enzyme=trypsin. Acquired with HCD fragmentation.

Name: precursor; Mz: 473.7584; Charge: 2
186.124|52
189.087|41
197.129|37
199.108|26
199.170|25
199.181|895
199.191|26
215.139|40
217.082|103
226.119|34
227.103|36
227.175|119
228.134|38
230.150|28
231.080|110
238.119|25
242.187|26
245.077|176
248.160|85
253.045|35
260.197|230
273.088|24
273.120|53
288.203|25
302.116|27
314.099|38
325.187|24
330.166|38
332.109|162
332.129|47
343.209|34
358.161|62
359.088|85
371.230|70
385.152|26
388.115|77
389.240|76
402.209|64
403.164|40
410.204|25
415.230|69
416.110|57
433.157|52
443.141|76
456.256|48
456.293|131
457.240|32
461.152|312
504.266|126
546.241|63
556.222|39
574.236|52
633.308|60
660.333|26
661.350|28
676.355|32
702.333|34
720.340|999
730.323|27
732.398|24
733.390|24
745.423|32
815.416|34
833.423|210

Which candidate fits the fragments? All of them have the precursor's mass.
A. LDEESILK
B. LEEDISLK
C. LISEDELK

C
The counts of b and y ions that match are 4 for A, 2 for B and 7 for C.

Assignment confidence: 98%
Ions assigned: 189.087 int. SE-CO, 199.181 a(2), 217.082 int. SE, 227.175 b(2), 242.187 y(2)-H2O, 245.077 int. ED, 260.197 y(2), 314.099 int. SED-H2O, 330.166 int. ISE, 332.109 int. SED, 358.161 int. DEL, 371.230 y(3)-H2O, 389.240 y(3), 461.152 int. SEDE, 504.266 y(4), 633.308 y(5), 702.333 y(6)-H2O, 720.340 y(6), 815.416 y(7)-H2O, 833.423 y(7)